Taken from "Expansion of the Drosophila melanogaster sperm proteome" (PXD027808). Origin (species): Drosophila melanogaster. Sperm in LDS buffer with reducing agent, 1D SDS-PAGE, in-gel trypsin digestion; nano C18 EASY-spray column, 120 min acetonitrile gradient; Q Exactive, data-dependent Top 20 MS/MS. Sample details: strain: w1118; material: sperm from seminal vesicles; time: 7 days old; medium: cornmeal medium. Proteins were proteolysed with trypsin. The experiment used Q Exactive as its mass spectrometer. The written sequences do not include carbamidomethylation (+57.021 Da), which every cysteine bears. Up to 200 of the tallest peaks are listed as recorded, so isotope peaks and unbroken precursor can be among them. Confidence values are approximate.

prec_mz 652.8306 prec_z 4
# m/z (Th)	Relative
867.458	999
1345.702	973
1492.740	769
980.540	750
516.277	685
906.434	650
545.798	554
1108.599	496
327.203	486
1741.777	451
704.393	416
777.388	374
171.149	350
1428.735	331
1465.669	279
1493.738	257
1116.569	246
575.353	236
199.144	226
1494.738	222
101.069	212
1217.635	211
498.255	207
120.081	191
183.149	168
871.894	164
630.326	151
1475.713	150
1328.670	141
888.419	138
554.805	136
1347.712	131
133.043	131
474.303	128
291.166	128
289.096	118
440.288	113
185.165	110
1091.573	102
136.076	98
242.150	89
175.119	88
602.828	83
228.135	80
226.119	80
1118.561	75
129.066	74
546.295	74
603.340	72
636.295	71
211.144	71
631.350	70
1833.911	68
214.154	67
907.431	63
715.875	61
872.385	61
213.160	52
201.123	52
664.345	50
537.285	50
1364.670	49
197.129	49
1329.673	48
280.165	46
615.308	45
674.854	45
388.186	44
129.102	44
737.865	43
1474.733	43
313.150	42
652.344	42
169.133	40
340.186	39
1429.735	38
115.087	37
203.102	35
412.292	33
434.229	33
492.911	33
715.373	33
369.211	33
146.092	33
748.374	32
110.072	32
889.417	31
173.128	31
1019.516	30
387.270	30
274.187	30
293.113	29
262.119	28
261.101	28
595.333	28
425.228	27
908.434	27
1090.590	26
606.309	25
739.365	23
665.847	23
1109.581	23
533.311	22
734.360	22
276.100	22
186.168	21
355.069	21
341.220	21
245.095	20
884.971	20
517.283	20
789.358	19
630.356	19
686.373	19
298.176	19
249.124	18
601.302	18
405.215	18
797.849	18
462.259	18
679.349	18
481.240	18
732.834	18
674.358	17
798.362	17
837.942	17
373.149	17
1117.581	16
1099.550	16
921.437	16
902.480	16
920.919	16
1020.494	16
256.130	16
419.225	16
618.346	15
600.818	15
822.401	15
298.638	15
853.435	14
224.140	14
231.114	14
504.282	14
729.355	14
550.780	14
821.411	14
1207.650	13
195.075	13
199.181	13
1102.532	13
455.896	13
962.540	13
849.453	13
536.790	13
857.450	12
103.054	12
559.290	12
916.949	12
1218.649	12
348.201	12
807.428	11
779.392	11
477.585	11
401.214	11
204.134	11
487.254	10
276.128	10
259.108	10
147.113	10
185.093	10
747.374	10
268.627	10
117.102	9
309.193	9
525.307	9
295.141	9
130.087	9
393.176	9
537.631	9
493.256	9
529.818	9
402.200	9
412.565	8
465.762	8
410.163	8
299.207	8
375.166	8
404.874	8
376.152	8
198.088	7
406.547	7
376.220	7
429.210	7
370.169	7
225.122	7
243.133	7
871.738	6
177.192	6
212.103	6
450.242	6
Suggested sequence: AGCPLHGKPVTVQM[+15.9949]PLEFNPQSGK 99%
PTMs: oxidation on M14 | Molecular formula: C114H182N32O34S2 | Theoretical neutral mass: 2607.2938 Da | Error: -0.2 ppm | Residues whose order the peaks leave open: A1-G2, P4-H6, G7-K8, P9-V12
Explained peaks: 101.07 a2+; 110.07 imm H; 120.08 imm F; 129.07 b2+; 129.10 y1-H2O+; 130.09 y1-NH3+; 133.04 imm C(cam); 147.11 y1+; 204.13 y2+; 261.10 a3+; 280.17 internal PVT-H2O; 289.10 b3+; 291.17 y3+; 295.14 internal PQS-H2O; 298.18 internal PVT; 313.15 internal PQS; 340.19 internal PLE; 348.20 internal PLH; 370.17 internal PQSG; 401.21 y4-H2O+; 402.20 y4-NH3+; 419.23 y4+; 487.25 internal PLEF; 498.26 b14+++; 516.28 y5+; 517.28 y5+ iso1; 525.31 internal PVTVQ; 600.82 b12-NH3++; 601.30 internal PLEFN; 630.33 y6+; 636.30 b6+; 664.35 b13-H2O++; 737.87 b14-H2O++; 777.39 y7+; 821.41 b8+; 888.42 y8-H2O+; 889.42 y8-H2O+ iso1; 906.43 y8+; 907.43 y8+ iso1; 908.43 y8+ iso2; 1019.52 y9+; 1099.55 y10-NH3+; 1116.57 y10+; 1117.58 y10+ iso1; 1217.64 b12+; 1328.67 b13-NH3+; 1329.67 b13-NH3+ iso1; 1345.70 b13+; 1428.74 b14-CH4SO+; 1429.74 b14-CH4SO+ iso1; 1474.73 b14-H2O+; 1475.71 b14-NH3+; 1492.74 b14+; 1493.74 b14+ iso1; 1494.74 b14+ iso2